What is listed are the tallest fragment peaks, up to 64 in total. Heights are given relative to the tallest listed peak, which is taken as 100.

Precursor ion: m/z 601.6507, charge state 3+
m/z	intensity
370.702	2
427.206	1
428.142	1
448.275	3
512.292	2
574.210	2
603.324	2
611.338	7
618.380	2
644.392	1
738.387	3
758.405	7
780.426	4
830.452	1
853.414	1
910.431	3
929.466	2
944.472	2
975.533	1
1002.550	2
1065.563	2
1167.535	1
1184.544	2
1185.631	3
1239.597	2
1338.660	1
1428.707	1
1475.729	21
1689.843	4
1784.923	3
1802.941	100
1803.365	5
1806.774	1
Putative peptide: LK[+86.0368]HVESIGDPEHISR (0.85)
Elemental formula: C78H127N23O26
Monoisotopic mass: 1801.9323 Da
Precursor mass error: -1.1 ppm
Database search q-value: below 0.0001
From protein: Alpha-2-macroglobulin receptor-associated protein (Lrpap1, P55302)
Protein's organism: Mus musculus
Neutral mass: 1801.930 Da
Stretches of unproven order: E5-S6, P10-E11, I13-R15
Explained peaks: {"y4": 512.292, "y6": 738.387, "y7": 853.414, "y7(2+)": 427.206, "y8": 910.431, "y11": 1239.597, "y12": 1338.660, "y13": 1475.729, "y14": 1689.843, "b6": 780.426, "b9": 1065.563, "b12": 1428.707, "precursor": 1802.941}

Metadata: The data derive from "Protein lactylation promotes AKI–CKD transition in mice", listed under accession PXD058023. Derived from Mus musculus. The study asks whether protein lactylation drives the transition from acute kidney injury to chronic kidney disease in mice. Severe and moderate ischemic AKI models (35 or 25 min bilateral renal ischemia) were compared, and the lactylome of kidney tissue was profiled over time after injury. Sample details: material: kidney. Digestion: trypsin. Data were collected on timsTOF Pro. The software merged each recognised isotope cluster into one peak at charge 1.